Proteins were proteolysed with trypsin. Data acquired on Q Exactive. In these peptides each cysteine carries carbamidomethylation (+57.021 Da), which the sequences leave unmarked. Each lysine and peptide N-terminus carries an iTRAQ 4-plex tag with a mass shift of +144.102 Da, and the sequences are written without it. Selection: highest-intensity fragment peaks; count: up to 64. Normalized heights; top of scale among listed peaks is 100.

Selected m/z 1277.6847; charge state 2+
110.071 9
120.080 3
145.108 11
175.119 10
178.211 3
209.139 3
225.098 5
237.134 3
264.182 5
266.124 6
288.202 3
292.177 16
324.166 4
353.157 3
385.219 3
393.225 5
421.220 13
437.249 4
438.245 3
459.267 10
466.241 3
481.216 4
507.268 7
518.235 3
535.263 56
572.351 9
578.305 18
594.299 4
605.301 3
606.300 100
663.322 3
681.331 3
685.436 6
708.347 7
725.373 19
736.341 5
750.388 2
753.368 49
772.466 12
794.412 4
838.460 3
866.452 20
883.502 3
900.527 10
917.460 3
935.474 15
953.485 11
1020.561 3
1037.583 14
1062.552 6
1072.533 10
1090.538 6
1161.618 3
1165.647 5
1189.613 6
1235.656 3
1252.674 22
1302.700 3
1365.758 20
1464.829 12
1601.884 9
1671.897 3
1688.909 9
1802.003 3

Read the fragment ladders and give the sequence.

The neutral mass is 2553.355 Da for the 2+ precursor at m/z 1277.6847.

Starting from water plus a proton (19.018), the y series reads from the C-terminus:
y1 175.119: +156.101 = R
y2 288.202: +113.083 = L/I
y4 459.267: +171.065 = a gap that fits G + N (order open)
y5 572.351: +113.084 = L/I
y6 685.436: +113.085 = L/I
y7 772.466: +87.030 = S
y8 900.527: +128.061 = Q
y9 1037.583: +137.056 = H
y10 1165.647: +128.064 = Q
y11 1252.674: +87.027 = S
y12 1365.758: +113.084 = L/I
y13 1464.829: +99.071 = V
y14 1601.884: +137.055 = H
y15 1688.909: +87.025 = S
y16 1802.003: +113.094 = L/I
Remainder from the last y ion to MH+: 752.36 = a gap that this step does not resolve

Series: b; read from: N-terminus; start: a proton (1.007):
b1 292.177: +291.170 = F with the terminal +144.10
b2 421.220: +129.043 = E
b3 535.263: +114.043 = N
b4 606.300: +71.037 = A
b5 753.368: +147.068 = F
b6 866.452: +113.084 = L/I
b7 953.485: +87.033 = S
b8 1090.538: +137.053 = H
b9 1189.613: +99.075 = V
b10 1302.700: +113.087 = L/I

What the steps support is FENAFLSHVLSQHQSLL{171.065}LR; they leave the rest open. L = Leu or Ile.

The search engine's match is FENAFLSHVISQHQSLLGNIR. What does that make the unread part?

- GN: calculated 171.064, observed 171.065
Total: 2553.357 Da calculated, 2553.355 Da from the precursor.

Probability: 0.99
Ion assignments: {"y1": 175.119, "y2": 288.202, "y4": 459.267, "y5": 572.351, "y6": 685.436, "y7": 772.466, "y8": 900.527, "y9": 1037.583, "y10": 1165.647, "y11": 1252.674, "y12": 1365.758, "y13": 1464.829, "y14": 1601.884, "y15": 1688.909, "y16": 1802.003, "b1": 292.177, "b2": 421.220, "b3": 535.263, "b4": 606.300, "b5": 753.368, "b6": 866.452, "b7": 953.485, "b8": 1090.538, "b9": 1189.613, "b10": 1302.700, "b15^2": 935.474, "y3-NH3": 385.219, "y8-NH3": 883.502, "y9-NH3": 1020.561, "y11-NH3": 1235.656, "y15-NH3": 1671.897, "b3-NH3": 518.235, "b5-NH3": 736.341, "b8-H2O": 1072.533, "b12-H2O^2": 750.388, "a1": 264.182, "a2": 393.225, "a3": 507.268, "a4": 578.305, "a5": 725.373, "a6": 838.460, "a8": 1062.552, "a9": 1161.618, "internal HV-CO": 209.139, "internal SH": 225.098, "internal HV": 237.134, "internal QH": 266.124, "internal SHV": 324.166, "internal SQH": 353.157, "internal LSHV": 437.249, "internal ISQH": 466.241, "internal SQHQ": 481.216, "imm H": 110.071, "imm F": 120.080, "intact tag": 145.108}